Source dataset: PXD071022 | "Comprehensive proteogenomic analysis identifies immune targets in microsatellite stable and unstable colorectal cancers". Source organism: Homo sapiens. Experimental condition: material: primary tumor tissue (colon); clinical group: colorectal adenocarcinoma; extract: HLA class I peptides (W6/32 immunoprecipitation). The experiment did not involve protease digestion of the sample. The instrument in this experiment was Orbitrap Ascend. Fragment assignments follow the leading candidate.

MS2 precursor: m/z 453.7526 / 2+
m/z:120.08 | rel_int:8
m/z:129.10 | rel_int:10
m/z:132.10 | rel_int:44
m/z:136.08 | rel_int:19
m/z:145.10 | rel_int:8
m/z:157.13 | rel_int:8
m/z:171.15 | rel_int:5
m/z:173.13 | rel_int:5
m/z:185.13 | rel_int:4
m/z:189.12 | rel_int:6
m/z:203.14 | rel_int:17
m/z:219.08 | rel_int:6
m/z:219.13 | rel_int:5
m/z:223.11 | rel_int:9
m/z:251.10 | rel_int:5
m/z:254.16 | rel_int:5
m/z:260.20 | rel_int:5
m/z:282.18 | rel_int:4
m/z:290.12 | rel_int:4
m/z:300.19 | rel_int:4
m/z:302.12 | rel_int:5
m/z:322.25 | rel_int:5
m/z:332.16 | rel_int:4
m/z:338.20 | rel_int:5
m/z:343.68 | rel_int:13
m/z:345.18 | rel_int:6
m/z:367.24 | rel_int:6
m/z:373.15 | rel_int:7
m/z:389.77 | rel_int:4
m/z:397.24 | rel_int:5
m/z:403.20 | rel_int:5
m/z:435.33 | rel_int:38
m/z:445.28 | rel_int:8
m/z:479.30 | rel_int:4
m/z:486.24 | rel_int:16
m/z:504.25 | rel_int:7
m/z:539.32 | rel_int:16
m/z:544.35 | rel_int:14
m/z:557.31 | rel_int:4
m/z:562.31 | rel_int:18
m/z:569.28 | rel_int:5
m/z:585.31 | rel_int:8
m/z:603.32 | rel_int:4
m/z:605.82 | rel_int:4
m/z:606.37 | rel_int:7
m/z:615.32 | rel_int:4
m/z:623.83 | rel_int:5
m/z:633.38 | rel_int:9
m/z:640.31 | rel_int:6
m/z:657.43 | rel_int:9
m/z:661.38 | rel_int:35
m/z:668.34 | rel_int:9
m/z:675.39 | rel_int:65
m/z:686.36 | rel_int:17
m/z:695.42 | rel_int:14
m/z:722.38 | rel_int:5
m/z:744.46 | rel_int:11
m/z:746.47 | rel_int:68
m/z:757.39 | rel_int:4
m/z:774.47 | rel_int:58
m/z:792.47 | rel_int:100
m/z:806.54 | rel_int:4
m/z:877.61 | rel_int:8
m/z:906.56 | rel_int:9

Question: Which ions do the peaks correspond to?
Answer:
y1 +L	132.10
y2 +A	203.14
b2 +IA	185.13
b3 +M(ox)	332.16
b4 +A	403.20
b5 +T	504.25
b6 +V	603.32
b5-H2O	486.24
b6-CH4SO	539.32
b6-H2O	585.31
b7-H2O	686.36
b8-H2O	757.39
a2	157.13

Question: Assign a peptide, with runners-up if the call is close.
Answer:
- IAM(ox)ATVTAL, 0.99

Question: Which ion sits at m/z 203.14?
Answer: The signal at m/z 203.14 is annotated y2: the last 2 residues (AL), charge 1+.

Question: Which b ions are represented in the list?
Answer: b2, b3, b4, b5 and b6.